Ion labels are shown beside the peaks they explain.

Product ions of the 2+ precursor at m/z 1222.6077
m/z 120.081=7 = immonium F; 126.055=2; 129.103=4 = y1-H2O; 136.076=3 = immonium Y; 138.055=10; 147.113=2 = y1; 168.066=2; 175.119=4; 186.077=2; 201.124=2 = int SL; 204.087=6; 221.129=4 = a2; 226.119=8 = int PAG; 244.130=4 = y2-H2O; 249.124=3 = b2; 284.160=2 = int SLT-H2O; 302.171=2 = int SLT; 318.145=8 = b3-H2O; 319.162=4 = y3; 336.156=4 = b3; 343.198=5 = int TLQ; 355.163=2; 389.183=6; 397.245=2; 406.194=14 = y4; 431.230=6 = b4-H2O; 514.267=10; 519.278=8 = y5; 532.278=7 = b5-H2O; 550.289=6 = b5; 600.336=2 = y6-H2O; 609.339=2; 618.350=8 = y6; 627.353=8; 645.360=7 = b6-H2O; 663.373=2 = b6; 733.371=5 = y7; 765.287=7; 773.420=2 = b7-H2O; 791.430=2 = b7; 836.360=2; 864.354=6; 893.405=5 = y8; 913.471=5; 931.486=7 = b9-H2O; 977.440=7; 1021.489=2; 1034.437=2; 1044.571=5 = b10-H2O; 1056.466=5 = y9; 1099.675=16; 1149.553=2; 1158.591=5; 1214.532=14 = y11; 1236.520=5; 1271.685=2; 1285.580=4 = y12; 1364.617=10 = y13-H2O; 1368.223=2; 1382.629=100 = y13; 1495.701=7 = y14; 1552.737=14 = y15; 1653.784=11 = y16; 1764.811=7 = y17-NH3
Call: TFSLTLQTGLPAGTYC[+57.0215]DVISGDK
ID confidence: 0.99
Modified residues: carbamidomethylation on C16; Explained intensity: 73%

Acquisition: Organism(s): Homo sapiens. Sample conditions: material: stimulated saliva; extract: LysC and trypsin digest; method: nano-LC C18 reversed phase, Q Exactive HF, top12 DDA HCD. MS/MS fragmentation: HCD.